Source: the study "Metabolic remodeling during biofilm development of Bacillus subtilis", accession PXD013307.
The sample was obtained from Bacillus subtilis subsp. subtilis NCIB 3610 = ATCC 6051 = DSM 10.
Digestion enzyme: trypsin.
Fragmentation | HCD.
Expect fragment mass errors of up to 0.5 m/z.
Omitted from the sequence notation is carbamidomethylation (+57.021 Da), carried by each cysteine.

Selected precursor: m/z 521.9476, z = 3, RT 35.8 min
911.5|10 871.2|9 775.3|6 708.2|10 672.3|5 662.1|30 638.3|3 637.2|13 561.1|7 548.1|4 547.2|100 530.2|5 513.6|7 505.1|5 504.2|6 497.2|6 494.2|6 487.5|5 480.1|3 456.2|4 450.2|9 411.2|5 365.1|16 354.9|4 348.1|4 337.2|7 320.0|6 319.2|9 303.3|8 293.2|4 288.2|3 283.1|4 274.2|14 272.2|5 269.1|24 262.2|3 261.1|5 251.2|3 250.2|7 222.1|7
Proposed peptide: EYHILSLAPEHVR
How sure: very strong, 99%
Modified residues: none
Elemental formula: C71H110N20O20
Theoretical neutral mass: 1562.8205 Da
Matched intensity: 15%
Bond coverage: 5 of 12
Organism: Bacillus subtilis
Neutral mass: 1562.821 Da
Order not fixed by the main ion series: E1-Y2, H3-I4, L5-L7, P9-H11, V12-R13
Fragment assignments: y2 274.2 | y5 637.2 | y5^2 319.2 | y6 708.2 | y6^2 354.9 | b2 293.2 | b4^2 272.2